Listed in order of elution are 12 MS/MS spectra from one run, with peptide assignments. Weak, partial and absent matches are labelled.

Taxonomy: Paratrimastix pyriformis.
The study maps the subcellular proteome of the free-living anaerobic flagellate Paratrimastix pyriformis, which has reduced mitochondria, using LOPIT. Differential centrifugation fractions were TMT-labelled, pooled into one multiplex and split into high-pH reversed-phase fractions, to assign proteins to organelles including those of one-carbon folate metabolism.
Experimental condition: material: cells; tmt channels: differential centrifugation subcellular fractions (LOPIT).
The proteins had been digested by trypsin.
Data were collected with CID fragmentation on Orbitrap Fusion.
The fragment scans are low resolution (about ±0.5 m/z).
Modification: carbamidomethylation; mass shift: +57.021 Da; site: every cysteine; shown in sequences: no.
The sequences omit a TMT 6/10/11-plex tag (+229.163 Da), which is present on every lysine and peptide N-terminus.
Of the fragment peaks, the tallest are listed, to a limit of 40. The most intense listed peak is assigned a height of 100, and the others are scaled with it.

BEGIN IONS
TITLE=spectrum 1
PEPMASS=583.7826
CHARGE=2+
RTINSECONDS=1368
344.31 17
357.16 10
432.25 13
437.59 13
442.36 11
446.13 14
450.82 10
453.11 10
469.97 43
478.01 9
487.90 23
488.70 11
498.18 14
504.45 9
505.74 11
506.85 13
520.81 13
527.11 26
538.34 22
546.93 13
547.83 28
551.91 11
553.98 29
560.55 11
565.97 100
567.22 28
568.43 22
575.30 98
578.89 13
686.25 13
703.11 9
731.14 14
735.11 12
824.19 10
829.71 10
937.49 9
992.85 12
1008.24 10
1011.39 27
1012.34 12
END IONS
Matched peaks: y5 (686.25), b1 +N (344.31)
Sequence: NHSYCTR (more likely than not, 75%) or another sequence or form (less likely, 25%)

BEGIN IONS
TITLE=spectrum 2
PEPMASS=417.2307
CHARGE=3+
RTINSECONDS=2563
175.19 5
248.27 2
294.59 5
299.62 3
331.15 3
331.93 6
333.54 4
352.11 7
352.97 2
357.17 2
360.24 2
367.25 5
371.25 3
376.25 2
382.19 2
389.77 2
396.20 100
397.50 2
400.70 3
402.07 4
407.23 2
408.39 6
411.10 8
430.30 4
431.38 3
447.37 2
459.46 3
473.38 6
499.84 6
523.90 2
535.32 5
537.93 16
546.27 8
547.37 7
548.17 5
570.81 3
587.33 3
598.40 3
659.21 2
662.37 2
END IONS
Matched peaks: y1 +R (175.19), y5 (546.27), b8++ (537.93), precursor-H2O+++ (411.10)
Sequence: SACRRGGTR (about even, 60%) or another sequence or form (about even, 40%)

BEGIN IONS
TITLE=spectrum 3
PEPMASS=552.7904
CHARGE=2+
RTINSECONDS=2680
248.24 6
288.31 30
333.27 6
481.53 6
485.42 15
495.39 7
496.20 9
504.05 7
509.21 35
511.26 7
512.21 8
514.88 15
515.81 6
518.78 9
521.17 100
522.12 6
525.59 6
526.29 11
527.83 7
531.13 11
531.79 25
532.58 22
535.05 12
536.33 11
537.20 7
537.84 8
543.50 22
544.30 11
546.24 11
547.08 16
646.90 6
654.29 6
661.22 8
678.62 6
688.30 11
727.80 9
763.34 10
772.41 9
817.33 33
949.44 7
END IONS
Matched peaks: y2 +LR (288.31), y4 +EE (546.24), b4 (688.30), b5 +E (817.33), a3 (531.13), precursor-H2O++ (543.50)
Sequence: EAEEELR (less likely, 30%) or another sequence or form (more likely than not, 70%)

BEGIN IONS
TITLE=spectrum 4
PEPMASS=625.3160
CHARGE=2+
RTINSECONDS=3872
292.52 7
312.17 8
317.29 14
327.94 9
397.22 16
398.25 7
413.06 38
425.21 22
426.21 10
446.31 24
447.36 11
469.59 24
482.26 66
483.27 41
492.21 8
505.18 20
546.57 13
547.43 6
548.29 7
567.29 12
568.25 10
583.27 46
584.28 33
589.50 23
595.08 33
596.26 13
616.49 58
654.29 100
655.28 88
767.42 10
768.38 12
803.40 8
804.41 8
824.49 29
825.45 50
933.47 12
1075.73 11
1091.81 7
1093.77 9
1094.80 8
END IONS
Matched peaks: none made
Sequence: no peptide assigned

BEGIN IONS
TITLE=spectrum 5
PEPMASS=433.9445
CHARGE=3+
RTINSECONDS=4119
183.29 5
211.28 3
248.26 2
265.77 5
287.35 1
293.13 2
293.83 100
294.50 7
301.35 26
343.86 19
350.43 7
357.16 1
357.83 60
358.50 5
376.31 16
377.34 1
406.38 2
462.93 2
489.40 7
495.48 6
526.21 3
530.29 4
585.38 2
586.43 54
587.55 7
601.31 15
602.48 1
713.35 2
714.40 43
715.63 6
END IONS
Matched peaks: y1 +K (376.31), y4 +IHS (713.35)
Sequence: FPIIHSK (about even, 60%) or QWPGLIK (less likely, 10%) or another sequence or form (less likely, 30%)
The fragments do not clearly separate these candidates.

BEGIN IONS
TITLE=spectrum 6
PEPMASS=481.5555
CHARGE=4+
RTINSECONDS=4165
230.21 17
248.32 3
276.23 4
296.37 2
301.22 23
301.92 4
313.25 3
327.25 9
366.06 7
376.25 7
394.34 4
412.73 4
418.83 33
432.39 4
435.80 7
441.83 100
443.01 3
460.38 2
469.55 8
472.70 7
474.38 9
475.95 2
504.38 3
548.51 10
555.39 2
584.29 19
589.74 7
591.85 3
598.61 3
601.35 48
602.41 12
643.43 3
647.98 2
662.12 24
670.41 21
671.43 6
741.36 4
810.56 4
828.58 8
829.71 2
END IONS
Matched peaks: y1 +K (376.25), y2 +Q (504.38), y3 +P (601.35), y5++ +HK (548.51), y6++ +S (591.85), y7+++ +A (418.83), b3 +VLI (555.39), b4 +D (670.41), b6 +AS (828.58), b8++ +HK (662.12), b8+++ (441.83), y3-NH3 (584.29), a1 or y3++ (301.22), b7-H2O++ or b9+++ (474.38), y3 isotope (602.41), b4 isotope (671.43), b6 isotope (829.71)
Sequence: VLIDASHKPQK (almost certain, 98%)
Species: Paratrimastix pyriformis

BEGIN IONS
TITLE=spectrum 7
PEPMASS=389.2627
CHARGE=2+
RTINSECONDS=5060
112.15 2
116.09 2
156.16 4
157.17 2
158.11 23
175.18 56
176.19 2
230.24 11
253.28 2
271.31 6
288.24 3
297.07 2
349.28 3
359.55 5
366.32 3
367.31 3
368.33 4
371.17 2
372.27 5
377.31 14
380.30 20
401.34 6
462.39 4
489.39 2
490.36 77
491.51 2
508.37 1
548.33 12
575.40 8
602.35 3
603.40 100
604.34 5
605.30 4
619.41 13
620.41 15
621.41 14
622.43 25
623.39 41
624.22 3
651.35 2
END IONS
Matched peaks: none made
Sequence: no confident match

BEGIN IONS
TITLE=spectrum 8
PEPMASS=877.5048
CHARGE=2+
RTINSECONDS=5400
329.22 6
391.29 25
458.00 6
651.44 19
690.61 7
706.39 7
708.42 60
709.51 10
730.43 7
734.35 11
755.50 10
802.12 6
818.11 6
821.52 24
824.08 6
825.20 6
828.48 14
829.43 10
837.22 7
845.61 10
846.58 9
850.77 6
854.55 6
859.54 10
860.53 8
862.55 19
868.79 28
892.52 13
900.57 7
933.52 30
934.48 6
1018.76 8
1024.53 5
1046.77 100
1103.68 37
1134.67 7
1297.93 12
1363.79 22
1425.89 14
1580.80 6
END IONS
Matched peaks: none made
Sequence: unidentified

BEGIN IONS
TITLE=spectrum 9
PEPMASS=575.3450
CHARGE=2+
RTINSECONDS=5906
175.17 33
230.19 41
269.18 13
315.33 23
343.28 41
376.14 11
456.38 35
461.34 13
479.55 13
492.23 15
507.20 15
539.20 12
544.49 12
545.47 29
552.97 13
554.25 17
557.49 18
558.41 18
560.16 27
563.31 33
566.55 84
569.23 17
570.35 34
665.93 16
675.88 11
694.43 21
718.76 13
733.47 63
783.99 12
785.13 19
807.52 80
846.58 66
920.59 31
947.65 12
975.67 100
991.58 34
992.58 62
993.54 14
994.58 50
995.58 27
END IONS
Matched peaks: y1 +R (175.17), y5 (694.43), y6 +I (807.52), b1 +I (343.28), b2 +I (456.38), b3 +N (570.35), b4 +Y (733.47), b5 +L (846.58), b6 +E (975.67), a1 (315.33), a6 (947.65), precursor-H2O++ (566.55)
Sequence: IINYLER (highly likely, 90%)
Species: Paratrimastix pyriformis

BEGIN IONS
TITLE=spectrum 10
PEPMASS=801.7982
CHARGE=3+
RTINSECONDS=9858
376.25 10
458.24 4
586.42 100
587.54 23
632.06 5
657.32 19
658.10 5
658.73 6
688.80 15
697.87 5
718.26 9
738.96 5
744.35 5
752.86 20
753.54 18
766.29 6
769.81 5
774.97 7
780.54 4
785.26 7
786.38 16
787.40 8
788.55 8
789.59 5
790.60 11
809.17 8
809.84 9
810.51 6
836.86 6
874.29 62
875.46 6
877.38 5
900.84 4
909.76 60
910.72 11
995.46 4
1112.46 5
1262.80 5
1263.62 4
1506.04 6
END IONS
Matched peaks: y1 +K (376.25), y3 +PI (586.42), y4 +A (657.32), y5 +E (786.38), b2 +DI (458.24), b4 +FL (718.26), b9 (1262.80), b9++ (632.06), b10++ +L (688.80), b11++ +E (752.86), b12++ +L (809.84), b13++ +E (874.29), b14++ +A (909.76), y3 isotope (587.54), b9 isotope (1263.62)
Sequence: DIFLSQDTLLELEAPIK (highly likely, 90%)
Species: Paratrimastix pyriformis

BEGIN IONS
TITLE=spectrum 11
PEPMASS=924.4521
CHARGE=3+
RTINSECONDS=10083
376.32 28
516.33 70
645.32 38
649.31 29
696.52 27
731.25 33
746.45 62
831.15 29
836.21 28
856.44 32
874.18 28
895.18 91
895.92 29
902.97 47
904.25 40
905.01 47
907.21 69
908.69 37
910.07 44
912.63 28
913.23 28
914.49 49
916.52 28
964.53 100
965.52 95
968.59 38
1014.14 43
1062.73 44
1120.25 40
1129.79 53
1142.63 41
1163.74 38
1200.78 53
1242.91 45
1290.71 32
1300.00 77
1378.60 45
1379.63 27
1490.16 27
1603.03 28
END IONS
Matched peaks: none made
Sequence: unassigned

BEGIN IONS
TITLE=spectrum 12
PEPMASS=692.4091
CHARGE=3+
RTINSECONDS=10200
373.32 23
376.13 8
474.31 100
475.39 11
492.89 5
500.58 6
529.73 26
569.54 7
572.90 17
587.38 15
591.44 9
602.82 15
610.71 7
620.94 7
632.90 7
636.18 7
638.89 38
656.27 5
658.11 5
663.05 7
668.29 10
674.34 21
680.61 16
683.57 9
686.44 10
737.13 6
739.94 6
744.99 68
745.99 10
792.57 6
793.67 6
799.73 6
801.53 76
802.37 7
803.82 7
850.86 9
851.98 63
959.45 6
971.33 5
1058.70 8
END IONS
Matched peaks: y3 +PTR (373.32), y4 +T (474.31), y5 +L (587.38), y6 +V (686.44), b7 (959.45), b8 +V (1058.70), b8++ (529.73), b10++ +FA (638.89), b12++ +LV (744.99), b13++ +L (801.53), b14++ +T (851.98), b13-H2O++ (792.57), y4 isotope (475.39)
Sequence: LAVEPYGVFALVLTPTR (almost certain, 99%)
Species: Paratrimastix pyriformis